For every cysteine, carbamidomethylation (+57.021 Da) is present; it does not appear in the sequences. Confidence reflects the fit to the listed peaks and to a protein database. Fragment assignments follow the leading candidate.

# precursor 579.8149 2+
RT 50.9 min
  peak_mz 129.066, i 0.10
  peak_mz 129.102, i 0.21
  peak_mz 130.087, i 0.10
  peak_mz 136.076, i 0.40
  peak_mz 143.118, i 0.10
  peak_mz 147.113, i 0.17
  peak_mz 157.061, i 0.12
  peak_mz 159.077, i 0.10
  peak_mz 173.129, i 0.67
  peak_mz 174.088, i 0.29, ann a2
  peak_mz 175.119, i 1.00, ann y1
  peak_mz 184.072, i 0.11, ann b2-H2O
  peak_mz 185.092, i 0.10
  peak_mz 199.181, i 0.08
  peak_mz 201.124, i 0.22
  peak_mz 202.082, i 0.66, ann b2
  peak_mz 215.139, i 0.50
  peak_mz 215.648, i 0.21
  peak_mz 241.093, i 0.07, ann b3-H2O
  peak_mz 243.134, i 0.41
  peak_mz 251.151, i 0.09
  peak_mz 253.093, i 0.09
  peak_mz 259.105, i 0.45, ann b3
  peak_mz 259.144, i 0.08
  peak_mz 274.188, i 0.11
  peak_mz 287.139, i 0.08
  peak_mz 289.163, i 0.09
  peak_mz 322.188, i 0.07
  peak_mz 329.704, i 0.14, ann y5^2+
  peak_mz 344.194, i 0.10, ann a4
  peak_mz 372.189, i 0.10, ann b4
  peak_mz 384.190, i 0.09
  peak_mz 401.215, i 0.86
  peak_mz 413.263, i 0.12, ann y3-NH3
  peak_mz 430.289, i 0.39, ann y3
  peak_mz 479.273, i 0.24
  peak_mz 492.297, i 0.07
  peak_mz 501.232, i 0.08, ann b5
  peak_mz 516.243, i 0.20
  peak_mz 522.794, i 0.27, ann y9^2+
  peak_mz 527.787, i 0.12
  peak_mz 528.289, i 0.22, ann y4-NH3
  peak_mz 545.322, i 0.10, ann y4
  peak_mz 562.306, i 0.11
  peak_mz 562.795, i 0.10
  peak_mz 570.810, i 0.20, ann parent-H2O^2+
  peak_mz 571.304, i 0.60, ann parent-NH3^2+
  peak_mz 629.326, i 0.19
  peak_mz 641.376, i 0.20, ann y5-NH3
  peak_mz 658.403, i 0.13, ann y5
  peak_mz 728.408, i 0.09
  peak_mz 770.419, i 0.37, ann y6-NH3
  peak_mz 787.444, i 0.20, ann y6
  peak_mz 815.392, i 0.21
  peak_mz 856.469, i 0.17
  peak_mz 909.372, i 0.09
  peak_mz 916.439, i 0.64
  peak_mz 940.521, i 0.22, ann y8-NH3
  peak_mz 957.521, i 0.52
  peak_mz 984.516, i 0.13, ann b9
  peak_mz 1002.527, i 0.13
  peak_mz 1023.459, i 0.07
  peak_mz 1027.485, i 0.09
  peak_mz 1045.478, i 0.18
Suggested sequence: NSGIELDVRR
Confidence: near certain
PTMs: none
Theoretical neutral mass: 1157.6153 Da
Measured neutral mass: 1157.615 Da
Stretches of unproven order: V8-R9
Likely also present: IETGELDPER/2 at m/z 579.79, with 243.13 (b2) | 401.22 (y3) | 516.24 (y4) | 629.33 (y5) | 815.39 (y7) | 916.44 (y8) | 1045.48 (y9)

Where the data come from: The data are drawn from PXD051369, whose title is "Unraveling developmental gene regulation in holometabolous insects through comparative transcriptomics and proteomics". The biological source of the sample is Bombyx mori. Sample conditions: material: whole animal; time: egg, freshly laid (white); stage: egg. The proteins had been digested by trypsin. Fragmentation: HCD; instrument: Orbitrap Exploris 480.